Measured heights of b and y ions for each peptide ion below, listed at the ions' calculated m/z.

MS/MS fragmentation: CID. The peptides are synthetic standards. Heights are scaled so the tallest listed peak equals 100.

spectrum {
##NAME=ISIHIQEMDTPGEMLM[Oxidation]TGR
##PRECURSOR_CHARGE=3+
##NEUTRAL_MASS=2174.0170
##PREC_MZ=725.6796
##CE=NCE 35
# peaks
504.236 (Intensität 100) y(9)++
584.787 (Intensität 66) b(10)++
1168.567 (Intensität 49) b(10)
1007.465 (Intensität 43) y(9)
593.308 (Intensität 35) y(5)
480.223 (Intensität 31) y(4)
848.408 (Intensität 28) b(15)++
791.866 (Intensität 27) b(14)++
554.760 (Intensität 25) y(10)++
910.412 (Intensität 23) y(8)
612.273 (Intensität 21) y(11)++
633.313 (Intensität 21) b(11)++
853.391 (Intensität 14) y(7)
1067.519 (Intensität 14) b(9)
333.188 (Intensität 12) y(3)
821.452 (Intensität 11) b(7)
534.263 (Intensität 11) b(9)++
692.409 (Intensität 10) b(6)
862.886 (Intensität 9) y(15)++
677.794 (Intensität 8) y(12)++
952.492 (Intensität 8) b(8)
972.449 (Intensität 7) b(17)++
1223.539 (Intensität 7) y(11)
806.344 (Intensität 6) y(14)++
921.925 (Intensität 5) b(16)++
411.229 (Intensität 5) b(7)++
564.350 (Intensität 5) b(5)
1108.513 (Intensität 4) y(10)
451.266 (Intensität 4) b(4)
297.157 (Intensität 3) y(5)++
232.140 (Intensität 3) y(2)
362.678 (Intensität 2) y(6)++
427.199 (Intensität 2) y(7)++
742.315 (Intensität 2) y(13)++
1322.641 (Intensität 2) b(12)
931.416 (Intensität 2) y(16)++
1265.620 (Intensität 1) b(11)
226.137 (Intensität 1) b(4)++
1031.474 (Intensität 1) y(18)++
724.348 (Intensität 1) y(6)
1451.683 (Intensität 1) b(13)
1582.724 (Intensität 1) b(14)
314.207 (Intensität 1) b(3)
1695.808 (Intensität 1) b(15)
1354.580 (Intensität 1) y(12)
}

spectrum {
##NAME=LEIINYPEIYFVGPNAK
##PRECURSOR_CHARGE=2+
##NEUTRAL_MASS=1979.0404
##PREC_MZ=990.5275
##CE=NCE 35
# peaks
1234.647 (Intensität 100) y(11)
972.504 (Intensität 34) b(8)
1397.710 (Intensität 21) y(12)
1511.753 (Intensität 21) y(13)
746.408 (Intensität 19) b(6)
486.267 (Intensität 19) y(5)
895.467 (Intensität 18) y(8)
1494.788 (Intensität 14) b(12)
356.218 (Intensität 12) b(3)
732.404 (Intensität 12) y(7)
812.922 (Intensität 9) y(14)++
869.464 (Intensität 7) y(15)++
585.336 (Intensität 6) y(6)
1085.588 (Intensität 6) b(9)
583.345 (Intensität 5) b(5)
933.985 (Intensität 5) y(16)++
429.246 (Intensität 5) y(4)
699.359 (Intensität 4) y(12)++
1737.921 (Intensität 4) y(15)
469.302 (Intensität 4) b(4)
1395.719 (Intensität 3) b(11)
1248.651 (Intensität 3) b(10)
1624.837 (Intensität 3) y(14)
1008.551 (Intensität 3) y(9)
843.461 (Intensität 3) b(7)
1551.809 (Intensität 3) b(13)
1137.594 (Intensität 2) y(10)
756.380 (Intensität 2) y(13)++
569.301 (Intensität 2) y(10)++
1833.942 (Intensität 1) b(16)
332.193 (Intensität 1) y(3)
1762.905 (Intensität 1) b(15)
448.237 (Intensität 1) y(8)++
1648.862 (Intensität 1) b(14)
}

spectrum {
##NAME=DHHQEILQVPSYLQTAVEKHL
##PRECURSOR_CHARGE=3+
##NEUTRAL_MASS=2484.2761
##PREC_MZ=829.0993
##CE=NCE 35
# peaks
1117.102 (Intensität 100) y(19)++
693.375 (Intensität 91) y(12)++
1100.548 (Intensität 55) b(9)
1385.742 (Intensität 50) y(12)
501.244 (Intensität 38) b(8)++
1048.573 (Intensität 37) y(18)++
984.544 (Intensität 29) y(17)++
742.909 (Intensität 26) y(13)++
797.452 (Intensität 23) y(7)
1001.480 (Intensität 21) b(8)
863.480 (Intensität 19) y(15)++
760.337 (Intensität 19) b(6)
550.778 (Intensität 18) b(9)++
920.022 (Intensität 17) y(16)++
696.404 (Intensität 14) y(6)
601.332 (Intensität 14) y(10)++
873.421 (Intensität 14) b(7)
780.894 (Intensität 13) b(13)++
1038.594 (Intensität 12) y(9)
806.938 (Intensität 11) y(14)++
925.510 (Intensität 11) y(8)
980.500 (Intensität 11) b(17)++
625.367 (Intensität 10) y(5)
1109.069 (Intensität 10) b(19)++
253.093 (Intensität 9) b(2)
647.253 (Intensität 9) b(5)
437.214 (Intensität 9) b(7)++
930.966 (Intensität 9) b(16)++
844.923 (Intensität 8) b(14)++
269.161 (Intensität 8) y(2)
724.352 (Intensität 7) b(12)++
1045.021 (Intensität 7) b(18)++
397.256 (Intensität 7) y(3)
526.298 (Intensität 6) y(4)
390.152 (Intensität 6) b(3)
895.447 (Intensität 5) b(15)++
518.211 (Intensität 4) b(4)
599.304 (Intensität 4) b(10)++
380.672 (Intensität 4) b(6)++
1288.690 (Intensität 4) y(11)
519.801 (Intensität 4) y(9)++
1201.658 (Intensität 3) y(10)
1484.811 (Intensität 3) y(13)
642.820 (Intensität 2) b(11)++
644.848 (Intensität 2) y(11)++
1560.781 (Intensität 2) b(13)
463.259 (Intensität 1) y(8)++
1284.633 (Intensität 1) b(11)
1177.598 (Intensität 1) b(20)++
324.130 (Intensität 1) b(5)++
399.229 (Intensität 1) y(7)++
1447.696 (Intensität 1) b(12)
1968.080 (Intensität 1) y(17)
313.187 (Intensität 1) y(5)++
1185.632 (Intensität 1) y(20)++
1197.601 (Intensität 1) b(10)
1612.869 (Intensität 1) y(14)
1860.924 (Intensität 1) b(16)
1725.953 (Intensität 1) y(15)
}

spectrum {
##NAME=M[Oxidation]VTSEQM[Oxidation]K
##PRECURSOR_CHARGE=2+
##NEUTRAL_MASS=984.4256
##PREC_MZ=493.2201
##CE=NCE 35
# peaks
739.329 (Intensität 100) y(6)
247.111 (Intensität 34) b(2)
638.281 (Intensität 33) y(5)
348.159 (Intensität 14) b(3)
551.249 (Intensität 7) y(4)
839.327 (Intensität 7) b(7)
422.207 (Intensität 7) y(3)
564.233 (Intensität 6) b(5)
294.148 (Intensität 6) y(2)
838.398 (Intensität 5) y(7)
435.191 (Intensität 4) b(4)
370.168 (Intensität 3) y(6)++
692.292 (Intensität 3) b(6)
147.113 (Intensität 2) y(1)
276.128 (Intensität 2) y(4)++
419.702 (Intensität 1) y(7)++
}

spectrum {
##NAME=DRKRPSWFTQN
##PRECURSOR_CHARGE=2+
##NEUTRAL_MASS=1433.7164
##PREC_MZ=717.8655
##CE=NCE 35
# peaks
660.352 (Intensität 100) y(10)++
651.839 (Intensität 65) b(10)++
556.331 (Intensität 9) b(4)
879.400 (Intensität 9) y(7)
1163.596 (Intensität 4) y(9)
537.286 (Intensität 4) b(8)++
653.384 (Intensität 3) b(5)
587.809 (Intensität 3) b(9)++
1035.501 (Intensität 2) y(8)
272.135 (Intensität 2) b(2)
400.230 (Intensität 2) b(3)
518.254 (Intensität 1) y(8)++
463.751 (Intensität 1) b(7)++
509.235 (Intensität 1) y(4)
926.495 (Intensität 1) b(7)
582.301 (Intensität 1) y(9)++
362.167 (Intensität 1) y(3)
782.347 (Intensität 1) y(6)
261.119 (Intensität 1) y(2)
1174.612 (Intensität 1) b(9)
740.416 (Intensität 1) b(6)
1073.564 (Intensität 1) b(8)
327.196 (Intensität 1) b(5)++
1302.670 (Intensität 1) b(10)
}

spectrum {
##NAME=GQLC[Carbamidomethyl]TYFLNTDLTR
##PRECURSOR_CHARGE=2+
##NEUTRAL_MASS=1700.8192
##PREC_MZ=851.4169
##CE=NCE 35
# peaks
979.521 (Intensität 100) y(8)
719.368 (Intensität 79) y(6)
832.452 (Intensität 64) y(7)
758.877 (Intensität 48) y(12)++
1142.584 (Intensität 45) y(9)
1243.632 (Intensität 33) y(10)
983.466 (Intensität 31) b(8)
723.313 (Intensität 28) b(6)
605.325 (Intensität 27) y(5)
1403.662 (Intensität 24) y(11)
702.335 (Intensität 19) y(11)++
504.278 (Intensität 17) y(4)
389.251 (Intensität 11) y(3)
870.381 (Intensität 10) b(7)
1198.556 (Intensität 9) b(10)
1097.508 (Intensität 8) b(9)
1313.583 (Intensität 8) b(11)
560.250 (Intensität 8) b(5)
1527.715 (Intensität 7) b(13)
299.171 (Intensität 7) b(3)
276.167 (Intensität 6) y(2)
1426.667 (Intensität 6) b(12)
459.202 (Intensität 6) b(4)
1516.746 (Intensität 6) y(12)
622.320 (Intensität 4) y(10)++
490.264 (Intensität 1) y(8)++
}

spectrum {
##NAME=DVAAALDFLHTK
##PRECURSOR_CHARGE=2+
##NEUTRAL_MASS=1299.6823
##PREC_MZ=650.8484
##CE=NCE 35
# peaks
543.801 (Intensität 100) y(10)++
944.520 (Intensität 82) y(8)
873.483 (Intensität 80) y(7)
760.399 (Intensität 79) y(6)
1015.557 (Intensität 36) y(9)
286.140 (Intensität 33) b(3)
428.214 (Intensität 33) b(5)
357.177 (Intensität 27) b(4)
1053.536 (Intensität 26) b(10)
508.282 (Intensität 25) y(9)++
1086.594 (Intensität 24) y(10)
385.219 (Intensität 24) y(3)
645.372 (Intensität 22) y(5)
541.298 (Intensität 21) b(6)
215.103 (Intensität 20) b(2)
916.477 (Intensität 15) b(9)
498.303 (Intensität 14) y(4)
248.160 (Intensität 13) y(2)
803.393 (Intensität 13) b(8)
1154.584 (Intensität 11) b(11)
593.335 (Intensität 9) y(11)++
472.764 (Intensität 6) y(8)++
437.245 (Intensität 1) y(7)++
656.325 (Intensität 1) b(7)
577.796 (Intensität 1) b(11)++
527.272 (Intensität 1) b(10)++
}